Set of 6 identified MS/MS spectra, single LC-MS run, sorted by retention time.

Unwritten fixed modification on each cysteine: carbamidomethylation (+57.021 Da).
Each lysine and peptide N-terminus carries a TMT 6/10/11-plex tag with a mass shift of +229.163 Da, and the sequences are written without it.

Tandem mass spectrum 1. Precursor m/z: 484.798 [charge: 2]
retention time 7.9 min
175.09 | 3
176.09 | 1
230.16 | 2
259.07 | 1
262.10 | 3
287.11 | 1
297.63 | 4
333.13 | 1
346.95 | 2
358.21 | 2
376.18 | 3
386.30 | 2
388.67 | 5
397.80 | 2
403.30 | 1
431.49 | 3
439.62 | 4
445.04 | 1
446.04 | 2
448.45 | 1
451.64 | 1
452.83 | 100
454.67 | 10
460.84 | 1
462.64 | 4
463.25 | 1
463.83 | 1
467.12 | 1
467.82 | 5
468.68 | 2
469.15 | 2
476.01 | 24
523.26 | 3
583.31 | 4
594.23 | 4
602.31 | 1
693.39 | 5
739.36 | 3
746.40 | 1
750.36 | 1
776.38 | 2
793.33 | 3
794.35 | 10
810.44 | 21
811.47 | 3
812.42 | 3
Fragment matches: 175.09: y1; 583.31: y5; 386.30: b2; 523.26: b3; 594.23: b4; 693.39: b5; 794.35: b6; 776.38: b6-H2O; 476.01: p-H2O++
Best hit: GVHAVTR (near certain, 98%)
Modified residues: only the fixed ones
Calculated mass: 967.5766 Da
Cleavages seen: 5 of 6

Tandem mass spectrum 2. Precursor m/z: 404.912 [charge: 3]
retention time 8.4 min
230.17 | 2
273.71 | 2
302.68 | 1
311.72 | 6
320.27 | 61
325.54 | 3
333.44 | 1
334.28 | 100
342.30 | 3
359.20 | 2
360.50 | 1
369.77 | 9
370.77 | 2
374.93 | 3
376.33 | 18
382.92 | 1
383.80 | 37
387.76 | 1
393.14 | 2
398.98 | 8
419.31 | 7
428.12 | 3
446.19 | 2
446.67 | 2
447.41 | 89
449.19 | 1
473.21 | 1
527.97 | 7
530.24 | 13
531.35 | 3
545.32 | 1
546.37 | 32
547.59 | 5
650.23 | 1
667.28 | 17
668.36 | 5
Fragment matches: 376.33: y1; 447.41: y2; 546.37: y3; 273.71: y3++; 342.30: y4++; 530.24: b3; 667.28: b4; 334.28: b4++; 383.80: b5++; 531.35: b3 13C; 668.36: b4 13C
Best hit: ENGHVAK (near certain, 99%)
Modified residues: only the fixed ones
Calculated mass: 1211.7028 Da
Cleavages seen: 4 of 6

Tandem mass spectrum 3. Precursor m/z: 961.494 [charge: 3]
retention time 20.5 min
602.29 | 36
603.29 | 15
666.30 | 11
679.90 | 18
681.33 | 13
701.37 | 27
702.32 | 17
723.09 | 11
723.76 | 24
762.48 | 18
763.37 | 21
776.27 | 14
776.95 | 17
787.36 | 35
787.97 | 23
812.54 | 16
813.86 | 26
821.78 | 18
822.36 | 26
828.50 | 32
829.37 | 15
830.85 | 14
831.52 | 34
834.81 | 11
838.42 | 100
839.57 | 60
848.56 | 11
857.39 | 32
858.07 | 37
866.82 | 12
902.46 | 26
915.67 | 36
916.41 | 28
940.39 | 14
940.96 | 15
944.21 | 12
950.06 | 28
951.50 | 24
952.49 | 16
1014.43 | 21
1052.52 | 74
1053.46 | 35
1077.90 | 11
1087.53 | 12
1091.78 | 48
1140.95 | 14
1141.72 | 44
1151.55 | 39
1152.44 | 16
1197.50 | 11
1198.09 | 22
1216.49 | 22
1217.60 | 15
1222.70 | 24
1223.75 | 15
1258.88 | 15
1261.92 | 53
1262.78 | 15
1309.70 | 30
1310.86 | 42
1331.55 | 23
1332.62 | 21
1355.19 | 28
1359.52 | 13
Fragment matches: 602.29: y5; 701.37: y6; 838.42: y7; 951.50: y8; 1052.52: y9; 1151.55: y10; 1222.70: y11; 1309.70: y12; 1258.88: y23++; 681.33: b4; 828.50: b5; 1087.53: b8; 1331.55: b10; 666.30: b10++; 787.36: b12++; 830.85: b13++; 916.41: b15++; 1091.78: b18++; 1198.09: b20++; 1261.92: b21++; 857.39: b14-H2O++; 603.29: y5 13C; 829.37: b5 13C; 839.57: y7 13C; 952.49: y8 13C; 1053.46: y9 13C; 1152.44: y10 13C; 1223.75: y11 13C; 1332.62: b10 13C
Best hit: HSQVFSTAEDNQSAVTIHVLQGER (near certain, 99%)
Modified residues: only the fixed ones
Calculated mass: 2881.4521 Da
Cleavages seen: 15 of 23

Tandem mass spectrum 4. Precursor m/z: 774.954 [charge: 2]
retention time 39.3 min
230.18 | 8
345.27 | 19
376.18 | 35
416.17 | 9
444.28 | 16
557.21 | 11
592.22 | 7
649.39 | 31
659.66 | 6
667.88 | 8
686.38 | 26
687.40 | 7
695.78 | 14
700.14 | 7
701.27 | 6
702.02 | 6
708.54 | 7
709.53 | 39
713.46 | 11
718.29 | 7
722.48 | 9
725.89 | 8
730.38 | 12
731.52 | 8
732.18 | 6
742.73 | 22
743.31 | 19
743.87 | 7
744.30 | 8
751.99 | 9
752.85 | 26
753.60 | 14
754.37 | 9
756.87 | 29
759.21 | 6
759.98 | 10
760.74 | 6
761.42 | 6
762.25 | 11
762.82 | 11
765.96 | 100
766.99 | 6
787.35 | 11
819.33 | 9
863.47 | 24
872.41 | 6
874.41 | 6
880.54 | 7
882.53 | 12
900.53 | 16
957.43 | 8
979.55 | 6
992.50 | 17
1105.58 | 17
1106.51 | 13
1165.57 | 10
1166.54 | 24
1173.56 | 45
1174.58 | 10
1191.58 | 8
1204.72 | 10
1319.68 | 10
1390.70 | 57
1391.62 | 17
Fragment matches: 376.18: y1; 592.22: y3; 649.39: y4; 863.47: y6; 992.50: y7; 1105.58: y8; 1204.72: y9; 345.27: b1; 444.28: b2; 557.21: b3; 686.38: b4; 787.35: b5; 900.53: b6; 957.43: b7; 1173.56: b9; 882.53: b6-H2O; 416.17: a2; 765.96: p-H2O++; 687.40: b4 13C; 1106.51: y8 13C; 1174.58: b9 13C
Best hit: DVLETLGTDK (near certain, 99%)
Modified residues: only the fixed ones
Calculated mass: 1547.8812 Da
Cleavages seen: 8 of 9

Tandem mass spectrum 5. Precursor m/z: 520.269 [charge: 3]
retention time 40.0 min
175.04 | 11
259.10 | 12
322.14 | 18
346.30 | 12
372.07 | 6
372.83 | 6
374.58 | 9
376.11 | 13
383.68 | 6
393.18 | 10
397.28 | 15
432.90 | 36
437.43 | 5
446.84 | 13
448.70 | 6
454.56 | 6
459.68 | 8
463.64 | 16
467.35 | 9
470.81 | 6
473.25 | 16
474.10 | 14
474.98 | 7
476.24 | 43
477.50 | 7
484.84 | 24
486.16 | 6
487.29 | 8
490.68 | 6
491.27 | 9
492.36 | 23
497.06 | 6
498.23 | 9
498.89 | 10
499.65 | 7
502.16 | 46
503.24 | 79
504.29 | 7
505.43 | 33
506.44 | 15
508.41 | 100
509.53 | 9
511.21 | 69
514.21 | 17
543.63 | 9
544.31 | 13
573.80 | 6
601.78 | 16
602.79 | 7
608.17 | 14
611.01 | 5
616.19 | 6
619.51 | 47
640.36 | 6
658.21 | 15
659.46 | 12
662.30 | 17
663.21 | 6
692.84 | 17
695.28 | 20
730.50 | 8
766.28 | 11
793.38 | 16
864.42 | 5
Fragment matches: 175.04: y1; 322.14: y2; 393.18: y3; 608.17: y5; 695.28: y6; 766.28: y7; 383.68: y7++; 662.30: b4; 793.38: b5; 864.42: b6; 432.90: b6++; 476.24: b7++; 619.51: b10++; 692.84: b11++; 376.11: y3-NH3; 503.24: y4-H2O; 467.35: b7-H2O++; 487.29: a3; 663.21: b4 13C
Best hit: AVDFMASSQAFR (very likely, 90%)
Modified residues: only the fixed ones
Calculated mass: 1557.7813 Da
Cleavages seen: 7 of 11

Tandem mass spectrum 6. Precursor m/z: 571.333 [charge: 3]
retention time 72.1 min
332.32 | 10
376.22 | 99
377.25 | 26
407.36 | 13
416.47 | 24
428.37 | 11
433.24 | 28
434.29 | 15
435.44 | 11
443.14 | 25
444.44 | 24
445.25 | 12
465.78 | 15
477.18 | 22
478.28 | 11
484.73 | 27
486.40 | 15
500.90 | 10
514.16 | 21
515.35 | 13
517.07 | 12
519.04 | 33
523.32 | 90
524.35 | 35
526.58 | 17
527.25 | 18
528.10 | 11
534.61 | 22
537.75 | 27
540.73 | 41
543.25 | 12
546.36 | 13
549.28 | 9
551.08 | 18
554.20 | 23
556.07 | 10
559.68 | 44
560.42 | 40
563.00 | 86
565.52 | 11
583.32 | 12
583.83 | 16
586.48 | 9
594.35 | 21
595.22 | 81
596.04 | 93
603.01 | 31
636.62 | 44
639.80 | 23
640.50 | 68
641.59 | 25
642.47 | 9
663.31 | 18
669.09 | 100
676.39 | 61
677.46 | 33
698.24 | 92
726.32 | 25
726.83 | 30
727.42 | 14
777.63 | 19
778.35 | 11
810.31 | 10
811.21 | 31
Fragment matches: 376.22: y1; 523.32: y2; 594.35: y3; 519.04: y7++; 676.39: b4; 559.68: b8++; 595.22: b9++; 669.09: b10++; 565.52: p-H2O+++; 377.25: y1 13C; 524.35: y2 13C; 677.46: b4 13C
Best hit: YLGLPSEEAFK (near certain, 98%)
Modified residues: only the fixed ones
Calculated mass: 1710.9598 Da
Cleavages seen: 4 of 10

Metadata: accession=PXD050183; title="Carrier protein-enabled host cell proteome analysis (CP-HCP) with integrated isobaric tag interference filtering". Sample species: Escherichia coli. Conditions of this sample: strain: DH5-alpha; material: cell lysate digest; medium: LB broth. The digestion used trypsin. Instrument: Orbitrap Fusion, CID. Fragment m/z values are accurate only to about 0.5.